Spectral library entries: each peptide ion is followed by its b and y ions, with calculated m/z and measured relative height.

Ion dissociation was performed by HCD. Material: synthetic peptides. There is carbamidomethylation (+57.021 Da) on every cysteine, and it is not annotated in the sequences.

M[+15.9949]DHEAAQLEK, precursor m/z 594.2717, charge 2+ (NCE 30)
147.113	45	y1
263.070	6	b2
276.155	12	y2
389.239	8	y3
400.156	9	b7(2+)
463.241	100	y8(2+)
529.171	7	b4
659.372	30	y6
671.245	13	b6
788.415	39	y7
799.304	49	b7
912.388	22	b8
925.474	11	y8
1041.431	13	b9

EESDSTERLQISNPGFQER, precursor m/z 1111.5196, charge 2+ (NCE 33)
175.119	15	y1
259.092	1	b2
432.220	1	y3
579.289	1	y4
722.886	22	y12(2+)
733.363	19	y6
787.408	4	y13(2+)
837.932	3	y14(2+)
847.406	5	y7
881.448	100	y15(2+)
934.438	12	y8
938.961	3	y16(2+)
982.477	29	y17(2+)
1046.998	13	y18(2+)
1047.522	23	y9
1175.580	9	y10
1288.664	9	y11
1375.634	1	b12
1489.677	8	b13

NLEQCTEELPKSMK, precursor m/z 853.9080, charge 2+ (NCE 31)
147.113	21	y1
228.134	61	b2
357.177	26	b3
365.185	13	y3
590.333	100	y5
703.417	16	y6
740.345	14	y12(2+)
832.460	14	y7
961.502	14	y8
1062.550	23	y9
1222.581	32	y10
1350.639	17	y11
1479.682	20	y12

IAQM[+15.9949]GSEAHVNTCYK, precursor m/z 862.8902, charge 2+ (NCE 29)
147.113	28	y1
185.128	28	b2
310.176	53	y2
313.187	67	b3
470.207	24	y3
571.254	25	y4
685.297	91	y5
706.800	26	y12(2+)
770.830	27	y13(2+)
784.366	85	y6
806.348	83	y14(2+)
921.425	90	y7
992.462	66	y8
1121.504	22	y9
1208.536	23	y10
1265.558	100	y11
1412.593	48	y12

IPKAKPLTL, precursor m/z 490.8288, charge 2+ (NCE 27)
132.102	1	y1
211.144	5	b2
233.150	5	y2
318.216	1	b6(2+)
339.239	1	b3
374.758	1	b7(2+)
385.760	10	y7(2+)
410.276	1	b4
425.281	9	b8(2+)
434.287	100	y8(2+)
443.286	3	y4
538.371	1	b5
571.381	2	y5
635.424	2	b6
642.419	10	y6
748.508	3	b7
770.513	14	y7
849.556	1	b8
867.566	11	y8

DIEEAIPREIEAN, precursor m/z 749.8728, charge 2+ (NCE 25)
133.061	7	y1
204.098	6	y2
229.118	20	b2
333.140	5	y3
358.161	15	b3
446.225	1	y4
487.203	21	b4
527.264	2	b9(2+)
558.241	62	b5
635.817	3	y11(2+)
648.328	5	b11(2+)
671.325	22	b6
683.846	2	b12(2+)
692.359	1	y12(2+)
731.368	3	y6
768.377	1	b7
828.421	100	y7
924.479	7	b8
941.505	17	y8
1012.542	15	y9
1053.521	3	b9
1141.585	9	y10
1166.605	8	b10
1270.627	5	y11
1295.648	6	b11
1366.685	1	b12

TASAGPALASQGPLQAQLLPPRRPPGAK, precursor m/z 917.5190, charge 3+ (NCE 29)
147.113	1	y1
173.092	6	b2
260.124	5	b3
388.183	4	b5
469.277	3	y5
488.296	6	y9(2+)
556.273	2	b7
669.357	5	b8
700.928	2	y13(2+)
740.394	3	b9
870.026	14	y16(2+)
898.536	48	y17(2+)
962.566	21	y18(2+)
1006.082	73	y19(2+)
1041.600	100	y20(2+)
1098.142	29	y21(2+)
1133.661	7	y22(2+)
1182.187	38	y23(2+)
1210.698	34	y24(2+)
1246.216	5	y25(2+)
1289.732	7	y26(2+)

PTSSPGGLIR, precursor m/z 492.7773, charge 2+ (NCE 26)
175.119	4	y1
199.108	36	b2
286.140	6	b3
288.203	1	y2
306.695	6	y6(2+)
350.211	2	y7(2+)
373.172	13	b4
401.287	1	y3
444.251	1	y9(2+)
458.309	1	y4
470.225	1	b5
515.330	5	y5
612.383	68	y6
697.352	1	b8
699.415	23	y7
786.447	100	y8
810.436	1	b9
887.495	52	y9

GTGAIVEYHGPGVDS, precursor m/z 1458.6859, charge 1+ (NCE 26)
400.219	2	b5
474.219	6	y5
499.287	2	b6
531.241	14	y6
628.330	3	b7
668.300	71	y7
791.393	9	b8
831.363	39	y8
928.452	100	b9
960.406	20	y9
985.474	76	b10
1059.474	11	y10
1082.526	3	b11
1139.548	5	b12
1172.558	3	y11
1238.616	30	b13
1243.595	3	y12
1300.617	6	y13
1353.643	46	b14

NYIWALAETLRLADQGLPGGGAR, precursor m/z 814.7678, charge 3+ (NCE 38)
175.119	71	y1
278.114	100	b2
391.198	74	b3
514.273	67	y6
634.347	15	y13(2+)
684.379	13	y8
741.413	20	y15(2+)
805.934	18	y16(2+)
812.437	84	y9
841.453	41	y17(2+)
897.995	31	y18(2+)
927.464	16	y10
933.513	39	y19(2+)
998.501	18	y11
1026.553	66	y20(2+)

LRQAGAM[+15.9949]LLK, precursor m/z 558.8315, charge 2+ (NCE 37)
147.113	100	y1
260.197	52	y2
263.658	2	b5(2+)
270.192	12	b2
299.177	18	b6(2+)
372.695	52	b7(2+)
373.281	11	y3
398.251	4	b3
429.237	5	b8(2+)
469.288	6	b4
485.779	1	b9(2+)
502.289	2	y9(2+)
520.316	1	y4
526.310	9	b5
597.347	86	b6
648.375	4	y6
719.412	3	y7
744.382	93	b7
847.471	3	y8
857.466	56	b8
970.550	15	b9

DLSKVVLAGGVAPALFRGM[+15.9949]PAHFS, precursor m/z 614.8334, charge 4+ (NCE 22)
106.050	7	y1
229.118	9	b2
253.118	3	y2
316.150	2	b3
378.237	3	b7(2+)
390.177	1	y3
413.755	5	b8(2+)
442.266	4	b9(2+)
449.561	26	y12(3+)
470.777	10	b10(2+)
473.240	15	y13(3+)
520.311	18	b11(2+)
543.314	2	b5
544.277	4	y16(3+)
555.830	9	b12(2+)
567.956	3	y17(3+)
589.792	3	y10(2+)
625.311	3	y11(2+)
642.382	8	b6
673.837	100	y12(2+)
709.356	45	y13(2+)
743.405	9	y22(3+)
755.466	10	b7
758.890	6	y14(2+)
787.401	11	y15(2+)
815.912	27	y16(2+)
851.430	5	y17(2+)
883.525	4	b9
940.546	21	b10
1039.615	4	b11
1110.652	3	b12
1114.604	4	y22(2+)

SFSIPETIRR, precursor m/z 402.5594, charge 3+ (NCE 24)
175.119	2	y1
235.108	8	b2
273.180	1	y4(2+)
322.140	2	b3
337.701	1	y5(2+)
386.227	25	y6(2+)
442.769	7	y7(2+)
486.285	100	y8(2+)
559.819	5	y9(2+)
771.447	1	y6

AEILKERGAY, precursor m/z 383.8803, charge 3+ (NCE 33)
182.081	19	y1
201.087	19	b2
253.118	2	y2
310.140	1	y3
314.171	1	b3
362.193	16	y6(2+)
418.735	20	y7(2+)
466.241	14	y4
475.277	7	y8(2+)
539.798	4	y9(2+)
595.283	57	y5
723.378	100	y6
836.462	62	y7
897.515	1	b8
949.547	1	y8